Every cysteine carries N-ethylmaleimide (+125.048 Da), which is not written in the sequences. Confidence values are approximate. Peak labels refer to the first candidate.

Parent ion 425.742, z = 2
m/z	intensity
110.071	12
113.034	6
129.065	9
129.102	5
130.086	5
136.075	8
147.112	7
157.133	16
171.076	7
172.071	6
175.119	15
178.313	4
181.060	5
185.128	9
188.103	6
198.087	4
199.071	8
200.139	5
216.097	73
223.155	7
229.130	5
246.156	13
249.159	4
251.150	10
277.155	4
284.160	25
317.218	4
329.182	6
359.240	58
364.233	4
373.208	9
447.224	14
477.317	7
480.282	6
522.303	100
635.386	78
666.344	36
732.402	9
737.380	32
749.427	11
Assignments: 175.119 is y1, 246.156 is y2, 359.240 is y3, 522.303 is y4, 635.386 is y5, 749.427 is y6, 216.097 is b2, 329.182 is b3, 229.130 is y2-NH3, 732.402 is y6-NH3, 198.087 is b2-H2O, 199.071 is b2-NH3, 188.103 is a2, 249.159 is internal IY-CO, 277.155 is internal IY, 136.075 is imm Y
Candidate sequences:
1. TNIYLAR, probability 99%
Modifications: none
Matched intensity: 62%
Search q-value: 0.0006
Precursor neutral mass: 849.469 Da
Order taken from the database: none
Likely interfering peptide: LAGEYGLK [z=2] - 147.112 is y1, 185.128 is b2, 317.218 is y3, 480.282 is y4, 666.344 is y6, 737.380 is y7

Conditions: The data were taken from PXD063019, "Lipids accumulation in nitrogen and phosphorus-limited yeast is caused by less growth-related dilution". Species in the dataset: Yarrowia lipolytica and Rhodotorula toruloides. Conditions of this sample: strain: IFO0880; material: cells; method: label-free data-dependent acquisition, Orbitrap Fusion Lumos. Protease for the digest: trypsin. Fragmentation | HCD.